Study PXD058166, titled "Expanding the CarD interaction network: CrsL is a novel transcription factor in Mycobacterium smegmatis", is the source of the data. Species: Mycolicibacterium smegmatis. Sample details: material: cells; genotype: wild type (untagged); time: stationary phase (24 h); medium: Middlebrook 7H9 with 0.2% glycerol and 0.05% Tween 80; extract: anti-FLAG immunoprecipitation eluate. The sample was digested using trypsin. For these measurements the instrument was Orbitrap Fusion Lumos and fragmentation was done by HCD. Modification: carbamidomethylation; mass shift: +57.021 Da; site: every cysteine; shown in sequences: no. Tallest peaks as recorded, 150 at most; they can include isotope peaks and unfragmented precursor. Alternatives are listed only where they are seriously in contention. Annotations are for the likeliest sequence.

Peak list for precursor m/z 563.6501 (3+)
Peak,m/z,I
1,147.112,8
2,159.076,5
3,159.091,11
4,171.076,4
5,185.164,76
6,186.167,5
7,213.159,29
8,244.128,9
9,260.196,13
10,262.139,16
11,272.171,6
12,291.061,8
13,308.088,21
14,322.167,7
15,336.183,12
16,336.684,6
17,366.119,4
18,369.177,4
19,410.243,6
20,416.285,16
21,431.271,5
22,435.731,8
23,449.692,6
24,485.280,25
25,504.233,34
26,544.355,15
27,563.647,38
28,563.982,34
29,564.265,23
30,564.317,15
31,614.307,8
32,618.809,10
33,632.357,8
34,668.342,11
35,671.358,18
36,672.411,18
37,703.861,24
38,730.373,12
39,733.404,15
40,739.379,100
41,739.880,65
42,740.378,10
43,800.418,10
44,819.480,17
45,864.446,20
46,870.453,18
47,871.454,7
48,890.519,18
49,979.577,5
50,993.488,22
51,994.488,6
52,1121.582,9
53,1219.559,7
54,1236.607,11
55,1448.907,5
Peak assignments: y1 (147.11) | immonium W (159.09) | b5++ (336.18) | b5++ M+1 (336.68) | y6++ (410.24) | y3 (431.27) | b7++ (435.73) | b4 (485.28) | y4 (544.36) | prec+++ (563.65) | prec+++ M+1 (563.98) | prec+++ M+2 (564.32) | b5 (671.36) | y5 (672.41) | y6 (819.48) | b7 (870.45) | b7 M+1 (871.45) | y7 (890.52)
Best hit: RSQLWQAFQIQRK
Posterior probability: 99%
Modifications: none
Precursor mass error: +0.8 ppm
Bond coverage: 8 of 12
Source protein: Conserved transmembrane protein (MSMEI_4186, I7FPJ5)
Residues: 29-41
Stretches of unproven order: R1-L4, Q11-R12